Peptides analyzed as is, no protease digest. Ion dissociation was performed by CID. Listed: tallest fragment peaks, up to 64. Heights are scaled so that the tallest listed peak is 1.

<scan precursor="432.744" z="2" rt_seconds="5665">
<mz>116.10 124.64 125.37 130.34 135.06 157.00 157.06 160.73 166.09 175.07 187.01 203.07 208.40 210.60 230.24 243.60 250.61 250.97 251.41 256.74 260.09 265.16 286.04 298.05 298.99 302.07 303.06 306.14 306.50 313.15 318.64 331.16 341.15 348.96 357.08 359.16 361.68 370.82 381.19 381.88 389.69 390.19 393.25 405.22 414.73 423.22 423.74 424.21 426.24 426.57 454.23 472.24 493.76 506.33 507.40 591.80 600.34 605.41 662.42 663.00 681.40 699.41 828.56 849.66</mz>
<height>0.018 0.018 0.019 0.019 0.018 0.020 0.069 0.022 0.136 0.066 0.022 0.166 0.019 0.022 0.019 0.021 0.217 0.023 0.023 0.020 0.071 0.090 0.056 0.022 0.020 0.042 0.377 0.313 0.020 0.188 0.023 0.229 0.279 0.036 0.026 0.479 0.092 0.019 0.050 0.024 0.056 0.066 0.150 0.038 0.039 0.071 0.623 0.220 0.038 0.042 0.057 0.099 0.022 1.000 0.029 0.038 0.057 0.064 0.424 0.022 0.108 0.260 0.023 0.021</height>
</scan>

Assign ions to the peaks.
ion	m/z
y(1)	166.09
a(2)	175.07
b(2)	203.07
b(3)	260.09
y(2)	265.16
a(4)	331.16
b(4)-H2O	341.15
b(4)	359.16
y(3)	393.25
precursor-H2O(2+)	423.74
b(5)-H2O	454.23
b(5)	472.24
y(4)	506.33
b(6)	600.34
y(5)	605.41
y(6)	662.42
b(7)-H2O	681.40
b(7)	699.41

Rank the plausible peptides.
SDGVIKVF, 0.99

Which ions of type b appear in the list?
b2, b3, b4, b5, b6 and b7.

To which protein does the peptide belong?
Cofilin-1 (CFL1, P23528), residues 8 to 15.